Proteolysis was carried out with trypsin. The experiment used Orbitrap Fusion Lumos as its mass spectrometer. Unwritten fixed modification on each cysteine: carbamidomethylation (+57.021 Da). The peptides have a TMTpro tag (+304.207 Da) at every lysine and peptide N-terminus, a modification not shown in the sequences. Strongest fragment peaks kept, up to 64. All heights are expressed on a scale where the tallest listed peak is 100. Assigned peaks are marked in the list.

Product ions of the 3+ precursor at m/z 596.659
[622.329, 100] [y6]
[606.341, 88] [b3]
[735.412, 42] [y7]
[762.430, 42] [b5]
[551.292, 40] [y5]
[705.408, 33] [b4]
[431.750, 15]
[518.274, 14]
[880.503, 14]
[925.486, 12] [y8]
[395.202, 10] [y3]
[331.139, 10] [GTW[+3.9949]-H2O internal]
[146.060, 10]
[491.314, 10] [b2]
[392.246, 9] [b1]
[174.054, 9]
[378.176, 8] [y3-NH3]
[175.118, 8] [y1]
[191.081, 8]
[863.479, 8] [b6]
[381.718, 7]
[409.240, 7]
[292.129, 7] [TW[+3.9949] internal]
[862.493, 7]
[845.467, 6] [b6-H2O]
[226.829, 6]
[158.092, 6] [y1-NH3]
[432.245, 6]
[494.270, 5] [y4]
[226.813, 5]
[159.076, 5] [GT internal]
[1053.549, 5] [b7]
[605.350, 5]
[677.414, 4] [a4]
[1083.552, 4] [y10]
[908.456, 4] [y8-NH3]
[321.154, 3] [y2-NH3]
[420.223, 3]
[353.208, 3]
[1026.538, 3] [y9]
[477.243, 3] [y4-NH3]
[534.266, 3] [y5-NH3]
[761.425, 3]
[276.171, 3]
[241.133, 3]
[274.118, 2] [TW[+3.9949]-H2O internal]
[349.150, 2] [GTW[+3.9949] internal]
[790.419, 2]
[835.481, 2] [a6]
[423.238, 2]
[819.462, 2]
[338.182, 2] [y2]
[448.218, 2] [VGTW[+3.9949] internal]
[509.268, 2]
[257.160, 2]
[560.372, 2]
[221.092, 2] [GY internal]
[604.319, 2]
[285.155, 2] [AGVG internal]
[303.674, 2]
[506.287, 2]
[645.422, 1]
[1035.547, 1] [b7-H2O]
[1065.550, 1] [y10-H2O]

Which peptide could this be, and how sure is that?
SVDVGTW[+3.9949]IAGVGYR
Posterior probability: 90%

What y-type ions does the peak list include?
y1, y2, y3, y4, y5, y6, y7, y8, y9 and y10.

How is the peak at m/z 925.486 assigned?
The ion observed at m/z 925.486 is y8. It represents the last 8 residues (WIAGVGYR), charge 1+.

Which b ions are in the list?
b1, b2, b3, b4, b5, b6 and b7.